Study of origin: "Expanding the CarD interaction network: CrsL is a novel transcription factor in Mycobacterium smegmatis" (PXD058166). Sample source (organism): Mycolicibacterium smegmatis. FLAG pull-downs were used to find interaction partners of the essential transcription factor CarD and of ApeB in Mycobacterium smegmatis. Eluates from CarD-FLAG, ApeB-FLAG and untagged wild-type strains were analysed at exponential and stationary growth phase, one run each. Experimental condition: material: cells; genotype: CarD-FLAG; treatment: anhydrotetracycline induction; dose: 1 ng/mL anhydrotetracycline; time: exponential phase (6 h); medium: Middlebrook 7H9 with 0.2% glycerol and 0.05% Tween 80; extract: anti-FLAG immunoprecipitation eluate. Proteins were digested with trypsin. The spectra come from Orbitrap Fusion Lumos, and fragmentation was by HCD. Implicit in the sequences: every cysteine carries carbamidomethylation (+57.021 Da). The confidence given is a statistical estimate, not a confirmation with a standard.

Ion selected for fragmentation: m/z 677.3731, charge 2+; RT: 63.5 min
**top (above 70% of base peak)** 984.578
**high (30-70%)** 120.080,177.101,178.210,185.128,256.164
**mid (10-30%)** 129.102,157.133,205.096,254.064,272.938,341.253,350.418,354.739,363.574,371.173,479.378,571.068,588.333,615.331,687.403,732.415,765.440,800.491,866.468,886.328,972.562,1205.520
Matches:
* FSFTALVIVGDGK (very likely, 90%)
Modifications: none
Chemical formula: C64H100N14O18
Calculated monoisotopic mass: 1352.7340 Da
Backbone bonds with an ion: 4 of 12
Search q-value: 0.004
Protein's organism: Mycolicibacterium smegmatis
Neutral mass: 1352.732 Da
Order taken from the database: F1-F3, T4-A5, I8-K13
What each peak is:
immonium F 120.08
y1-H2O 129.10
y6 588.33
y7 687.40
y8 800.49
y10 972.56